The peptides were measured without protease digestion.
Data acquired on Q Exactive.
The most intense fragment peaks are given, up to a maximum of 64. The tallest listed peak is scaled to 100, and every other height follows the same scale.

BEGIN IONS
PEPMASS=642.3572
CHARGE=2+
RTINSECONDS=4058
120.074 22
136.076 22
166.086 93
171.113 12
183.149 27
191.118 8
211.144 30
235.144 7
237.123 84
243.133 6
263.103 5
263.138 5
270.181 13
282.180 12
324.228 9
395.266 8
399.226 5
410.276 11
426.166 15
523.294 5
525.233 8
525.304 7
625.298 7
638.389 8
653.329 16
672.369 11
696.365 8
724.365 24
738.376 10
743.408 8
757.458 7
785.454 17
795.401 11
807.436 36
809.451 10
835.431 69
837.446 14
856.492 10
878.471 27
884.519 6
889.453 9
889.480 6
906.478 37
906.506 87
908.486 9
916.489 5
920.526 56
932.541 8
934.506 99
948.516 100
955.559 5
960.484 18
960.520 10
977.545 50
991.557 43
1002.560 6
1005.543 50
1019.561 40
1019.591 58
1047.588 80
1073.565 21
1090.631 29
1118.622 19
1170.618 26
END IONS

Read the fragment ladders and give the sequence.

The precursor sits at m/z 642.3572 with charge 2+, so the neutral mass is 1282.700 Da.

The y series goes from the C-terminus, and its starting value is water plus a proton (19.018):
y1 166.086: +147.068 = F
y2 237.123: +71.037 = A
y? 889.453: +652.330 = a gap of unknown composition
y? 960.484: +71.031 = A
y? 1073.565: +113.081 = L/I
y? 1170.618: +97.053 = P
From the final y ion to the full peptide (MH+): 113.09 = L/I

Beginning at a proton (1.007), read the b ions from the N-terminus:
b2 211.144: +210.137 = a gap that may be L/I + P (this step gives no order)
b3 324.228: +113.084 = L/I
b4 395.266: +71.038 = A
b6 638.389: +243.123 = a gap that may be D + K, or R + S (this step gives no order)
b7 785.454: +147.065 = F
b8 948.516: +163.062 = Y
b9 1047.588: +99.072 = V
b10 1118.622: +71.034 = A
Difference between MH+ less water and the last b ion: 147.07 = F

These singly charged ions give only part of the sequence: LPLA[243.123 Da]FYVAF. L = Leu or Ile.

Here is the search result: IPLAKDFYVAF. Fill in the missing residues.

- KD: calculated 243.122, observed 243.123
The whole peptide comes to 1282.696 Da, against 1282.700 measured.

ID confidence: 0.99
Labelled peaks: imm Y at 136.076 | y_1 at 166.086 | a_2 at 183.149 | b_2 at 211.144 | y_2 at 237.123 | internal-PLA at 282.180 | b_3 at 324.228 | b_4 at 395.266 | internal-PLAK at 410.276 | internal-DFY at 426.166 | internal-DFYV at 525.233 | internal-PLAKD at 525.304 | b_6 at 638.389 | internal-PLAKDF at 672.369 | a_7 at 757.458 | b_7 at 785.454 | y_7 at 889.453 | a_8 at 920.526 | b_8 at 948.516 | y_8 at 960.484 | a_9 at 1019.591 | b_9 at 1047.588 | y_9 at 1073.565 | a_10 at 1090.631 | b_10 at 1118.622 | y_10 at 1170.618